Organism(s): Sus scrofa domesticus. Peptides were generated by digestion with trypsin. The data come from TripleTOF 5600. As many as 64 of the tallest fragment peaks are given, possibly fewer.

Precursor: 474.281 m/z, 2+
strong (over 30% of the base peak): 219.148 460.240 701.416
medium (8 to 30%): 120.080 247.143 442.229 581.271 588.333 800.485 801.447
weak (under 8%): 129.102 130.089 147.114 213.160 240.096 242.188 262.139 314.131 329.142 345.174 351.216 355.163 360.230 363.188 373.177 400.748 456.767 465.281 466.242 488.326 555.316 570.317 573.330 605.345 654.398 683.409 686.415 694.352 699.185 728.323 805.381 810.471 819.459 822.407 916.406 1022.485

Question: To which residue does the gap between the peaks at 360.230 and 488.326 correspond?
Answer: The peaks are 128.096 apart, matching lysine (K) with residue mass 128.095.

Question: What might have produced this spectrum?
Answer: FVLKPTDK
P(correct): 0.99
Next best: none close

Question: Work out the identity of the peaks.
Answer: 120.08 = Imm-F | 129.10 = y1-H2O | 147.11 = y1 | 213.16 = VL internal | 219.15 = a2 | 242.19 = LK internal | 247.14 = b2 | 262.14 = y2 | 345.17 = y3-H2O | 351.22 = y6^2 | 360.23 = b3 | 363.19 = y3 | 400.75 = y7^2 | 442.23 = y4-H2O | 460.24 = y4 | 465.28 = prec-H2O^2 | 488.33 = b4 | 570.32 = y5-H2O | 588.33 = y5 | 683.41 = y6-H2O | 686.42 = b6 | 701.42 = y6 | 800.49 = y7 | 801.45 = b7

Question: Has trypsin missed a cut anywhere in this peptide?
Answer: No site was missed.